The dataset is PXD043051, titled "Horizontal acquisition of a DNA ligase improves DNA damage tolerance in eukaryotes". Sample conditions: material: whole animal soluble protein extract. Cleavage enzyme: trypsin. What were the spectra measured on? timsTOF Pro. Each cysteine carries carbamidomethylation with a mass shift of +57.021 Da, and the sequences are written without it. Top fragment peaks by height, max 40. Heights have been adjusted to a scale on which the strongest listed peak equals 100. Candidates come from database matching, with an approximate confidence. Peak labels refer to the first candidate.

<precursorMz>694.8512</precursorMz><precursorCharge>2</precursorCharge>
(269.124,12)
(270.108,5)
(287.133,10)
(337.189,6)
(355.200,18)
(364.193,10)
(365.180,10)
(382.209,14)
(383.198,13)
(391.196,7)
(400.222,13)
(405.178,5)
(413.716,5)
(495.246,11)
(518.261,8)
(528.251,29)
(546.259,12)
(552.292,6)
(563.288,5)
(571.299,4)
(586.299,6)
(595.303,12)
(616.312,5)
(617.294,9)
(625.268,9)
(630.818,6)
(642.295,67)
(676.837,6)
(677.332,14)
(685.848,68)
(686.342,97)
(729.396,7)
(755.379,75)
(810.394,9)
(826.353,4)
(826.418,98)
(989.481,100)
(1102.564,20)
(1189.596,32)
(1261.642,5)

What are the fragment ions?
{"y3": 391.196, "y4": 528.251, "y5": 642.295, "y6": 755.379, "y7": 826.418, "y7^2+": 413.716, "y8": 989.481, "y8^2+": 495.246, "y9": 1102.564, "y10": 1189.596, "y10^2+": 595.303, "y11^2+": 630.818, "b3": 287.133, "b4": 400.222, "b5": 563.288, "y5-NH3": 625.268, "y10-H2O^2+": 586.299, "b3-H2O": 269.124, "b3-NH3": 270.108, "b4-H2O": 382.209, "b4-NH3": 383.198, "b5-NH3": 546.259, "b6-H2O": 616.312, "b6-NH3": 617.294, "b7-H2O": 729.396, "precursor-H2O^2+": 685.848, "precursor-NH3^2+": 686.342}

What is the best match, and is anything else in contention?
QASIYALNHSER
Assignment confidence: confident

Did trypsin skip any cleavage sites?
Zero missed sites.

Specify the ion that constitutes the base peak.
m/z 989.481 is identified as y8, representing the last 8 residues (YALNHSER), charge 1+.

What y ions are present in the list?
y3, y4, y5, y6, y7, y8, y9, y10 and y11.

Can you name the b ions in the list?
b3, b4 and b5.